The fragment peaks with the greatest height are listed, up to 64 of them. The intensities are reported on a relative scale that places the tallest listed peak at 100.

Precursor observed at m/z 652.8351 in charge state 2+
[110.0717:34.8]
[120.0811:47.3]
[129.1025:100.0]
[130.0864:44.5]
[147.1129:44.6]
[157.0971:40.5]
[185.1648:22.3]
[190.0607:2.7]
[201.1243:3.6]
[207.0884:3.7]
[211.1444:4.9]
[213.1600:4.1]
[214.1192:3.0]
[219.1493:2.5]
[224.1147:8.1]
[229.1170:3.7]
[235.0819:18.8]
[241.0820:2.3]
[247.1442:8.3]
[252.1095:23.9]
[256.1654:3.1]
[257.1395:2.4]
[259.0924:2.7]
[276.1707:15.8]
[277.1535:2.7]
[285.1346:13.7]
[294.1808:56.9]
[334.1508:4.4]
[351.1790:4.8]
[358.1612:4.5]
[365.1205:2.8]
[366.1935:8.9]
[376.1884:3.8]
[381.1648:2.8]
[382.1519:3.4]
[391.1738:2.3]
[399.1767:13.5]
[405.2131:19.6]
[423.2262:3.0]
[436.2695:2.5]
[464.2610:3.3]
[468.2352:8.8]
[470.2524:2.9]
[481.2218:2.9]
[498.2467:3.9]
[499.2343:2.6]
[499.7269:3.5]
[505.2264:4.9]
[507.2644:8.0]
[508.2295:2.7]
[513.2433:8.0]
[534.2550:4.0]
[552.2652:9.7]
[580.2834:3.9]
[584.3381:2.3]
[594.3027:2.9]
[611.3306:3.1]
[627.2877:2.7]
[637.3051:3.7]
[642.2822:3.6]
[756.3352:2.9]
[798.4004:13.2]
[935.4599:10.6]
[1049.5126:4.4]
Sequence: [+43.0058]-LVNHFVEEFK (prob. 0.90)
Formula: C61H89N15O17
Monoisotopic mass: 1303.6561 Da
Error: -0.3 ppm
Share of listed intensity explained: 83%
Source protein: Heat shock 70 kDa protein 1A (HSPA1A, P0DMV8)
Protein's organism: Homo sapiens
Explained peaks:
immonium H: 110.0717
immonium F: 120.0811
a1: 129.1025
y1-NH3: 130.0864
y1: 147.1129
b1: 157.0971
VE-CO internal: 201.1243
VN internal: 214.1192
FV-CO internal: 219.1493
NH-CO internal: 224.1147
VE internal: 229.1170
EE-H2O internal: 241.0820
FV internal: 247.1442
NH internal: 252.1095
b2: 256.1654
HF-CO internal: 257.1395
EE internal: 259.0924
y2-H2O: 276.1707
y2-NH3: 277.1535
HF internal: 285.1346
y2: 294.1808
VNH internal: 351.1790
VEE internal: 358.1612
FVE internal: 376.1884
NHF internal: 399.1767
y3-H2O: 405.2131
y3: 423.2262
y7 2+: 468.2352
VNHF internal: 498.2467
FVEE internal: 505.2264
b4: 507.2644
HFVE internal: 513.2433
y4-H2O: 534.2550
y4: 552.2652
b5-NH3: 637.3051
y6: 798.4004
y7: 935.4599
y8: 1049.5126

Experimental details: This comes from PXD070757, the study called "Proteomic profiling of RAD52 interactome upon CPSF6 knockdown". Sample: Homo sapiens. Proteolysis: trypsin. Fragment spectra were generated by HCD and measured on Q Exactive.